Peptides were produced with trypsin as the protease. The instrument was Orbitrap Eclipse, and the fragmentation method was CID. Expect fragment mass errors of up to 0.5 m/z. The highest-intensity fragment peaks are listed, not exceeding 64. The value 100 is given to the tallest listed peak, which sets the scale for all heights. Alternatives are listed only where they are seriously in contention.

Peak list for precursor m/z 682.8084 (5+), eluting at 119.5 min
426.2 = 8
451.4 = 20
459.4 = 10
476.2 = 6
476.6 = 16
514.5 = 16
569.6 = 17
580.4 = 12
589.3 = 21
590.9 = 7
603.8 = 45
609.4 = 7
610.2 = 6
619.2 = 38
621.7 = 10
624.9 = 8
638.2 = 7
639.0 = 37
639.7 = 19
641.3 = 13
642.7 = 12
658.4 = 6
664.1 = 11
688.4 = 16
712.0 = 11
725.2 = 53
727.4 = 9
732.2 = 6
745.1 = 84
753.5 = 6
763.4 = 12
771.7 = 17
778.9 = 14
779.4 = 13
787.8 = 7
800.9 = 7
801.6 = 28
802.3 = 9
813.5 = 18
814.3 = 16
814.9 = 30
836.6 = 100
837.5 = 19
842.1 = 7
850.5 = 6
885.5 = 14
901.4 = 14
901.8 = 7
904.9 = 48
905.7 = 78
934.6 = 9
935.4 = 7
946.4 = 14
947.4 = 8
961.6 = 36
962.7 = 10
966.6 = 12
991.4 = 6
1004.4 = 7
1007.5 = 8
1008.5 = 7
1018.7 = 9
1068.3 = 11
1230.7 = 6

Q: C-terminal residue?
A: R, that is, arginine.

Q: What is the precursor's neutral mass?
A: That works out to 3409.006 Da: (m/z − 1.00728) × 5.

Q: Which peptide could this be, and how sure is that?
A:
1) [+304.2071]-LTK[+304.2071]PEVVIIHDAVRPFVEEDILLR, probability 0.99

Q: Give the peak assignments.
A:
m/z 514.5: y4
m/z 1230.7: y10
m/z 778.9: y13++
m/z 836.6: y14++
m/z 904.9: y15++
m/z 603.8: y15+++
m/z 961.6: y16++
m/z 476.6: b3++
m/z 589.3: b5++
m/z 639.0: b6++
m/z 688.4: b7++
m/z 801.6: b9++
m/z 642.7: b12+++
m/z 934.6: b3-NH3
m/z 745.1: b8++ or y19+++
m/z 935.4: b3-NH3 isotope